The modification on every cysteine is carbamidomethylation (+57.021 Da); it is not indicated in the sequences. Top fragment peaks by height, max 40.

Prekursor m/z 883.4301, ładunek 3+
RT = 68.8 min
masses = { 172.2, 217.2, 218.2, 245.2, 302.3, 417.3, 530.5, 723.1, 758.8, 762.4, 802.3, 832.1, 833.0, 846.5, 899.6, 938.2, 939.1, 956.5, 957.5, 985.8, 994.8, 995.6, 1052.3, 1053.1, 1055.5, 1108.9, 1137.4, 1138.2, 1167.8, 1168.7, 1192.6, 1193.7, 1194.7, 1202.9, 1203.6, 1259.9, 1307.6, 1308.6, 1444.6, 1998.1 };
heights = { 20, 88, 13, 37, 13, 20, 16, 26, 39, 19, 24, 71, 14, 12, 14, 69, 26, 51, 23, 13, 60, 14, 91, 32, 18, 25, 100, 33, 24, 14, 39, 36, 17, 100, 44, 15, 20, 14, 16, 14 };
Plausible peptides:
1) MLMGLDLLVFAHDHVGHGQSEGER (99%)
Modifications: none
Precursor error: +1.9 ppm
Matched intensity: 74%
Bond coverage: 14 of 23
Source protein: Monoglyceride lipase (MGLL, Q99685)
Location: 64-87
Residues whose order the peaks leave open: M1-L2, L8-V9, F10-A11, G18-R24
Peak assignments: a2 (217.2) | b2 (245.2) | y13++ (723.1) | y21+++ or y14++ (758.8) | y7 (762.4) | y22+++ (802.3) | y15++ (832.1) | y8 (899.6) | y17++ (938.2) | y9 (956.5) | y9 isotope (957.5) | y18-H2O++ (985.8) | y18++ (994.8) | y19++ (1052.3) | y10 (1055.5) | y20++ (1108.9) | y21++ (1137.4) | y11 (1192.6) | y11 isotope (1193.7) | y22++ (1202.9) | y12 (1307.6) | y12 isotope (1308.6) | y13 (1444.6)

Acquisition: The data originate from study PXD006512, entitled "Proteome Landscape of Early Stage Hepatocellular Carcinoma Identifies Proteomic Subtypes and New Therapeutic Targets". The sample comes from Homo sapiens. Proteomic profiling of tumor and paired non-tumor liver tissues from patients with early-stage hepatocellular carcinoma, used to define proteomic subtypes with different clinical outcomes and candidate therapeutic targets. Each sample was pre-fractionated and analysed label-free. The enzyme used for digestion was trypsin. The measurements used Orbitrap Fusion as the mass spectrometer and HCD for fragmentation. Fragment masses are of low resolution, good to about 0.5 m/z.